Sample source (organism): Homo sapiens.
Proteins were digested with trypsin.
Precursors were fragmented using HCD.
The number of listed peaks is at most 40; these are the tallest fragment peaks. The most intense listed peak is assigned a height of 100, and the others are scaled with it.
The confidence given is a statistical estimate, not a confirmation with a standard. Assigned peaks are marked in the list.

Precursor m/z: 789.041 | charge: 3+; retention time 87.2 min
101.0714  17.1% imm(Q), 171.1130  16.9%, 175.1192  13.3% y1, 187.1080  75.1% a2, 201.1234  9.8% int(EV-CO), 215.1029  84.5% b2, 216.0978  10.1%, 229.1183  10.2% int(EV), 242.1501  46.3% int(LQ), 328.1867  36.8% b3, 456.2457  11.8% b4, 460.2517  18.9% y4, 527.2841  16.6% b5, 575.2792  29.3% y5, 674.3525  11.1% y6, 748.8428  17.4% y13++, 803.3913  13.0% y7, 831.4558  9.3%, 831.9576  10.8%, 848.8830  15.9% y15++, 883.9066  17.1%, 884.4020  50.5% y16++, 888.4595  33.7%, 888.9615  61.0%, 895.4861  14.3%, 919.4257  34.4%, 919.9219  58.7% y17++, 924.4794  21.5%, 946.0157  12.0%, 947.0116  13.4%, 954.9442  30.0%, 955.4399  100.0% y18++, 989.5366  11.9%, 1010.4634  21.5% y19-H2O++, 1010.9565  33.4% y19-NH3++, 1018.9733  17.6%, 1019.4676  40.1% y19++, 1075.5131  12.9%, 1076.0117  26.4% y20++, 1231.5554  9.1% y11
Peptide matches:
1) DVLQAAAAEHQDQGQEVN(deam)GEVR | 99%
Modifications: deamidation on N18; Molecular formula: C96H153N31O39; Monoisotopic mass: 2364.0942 Da; Explained intensity: 70%; Protein: Golgin subfamily A member 3 (GOLGA3, Q08378); Taxon: Homo sapiens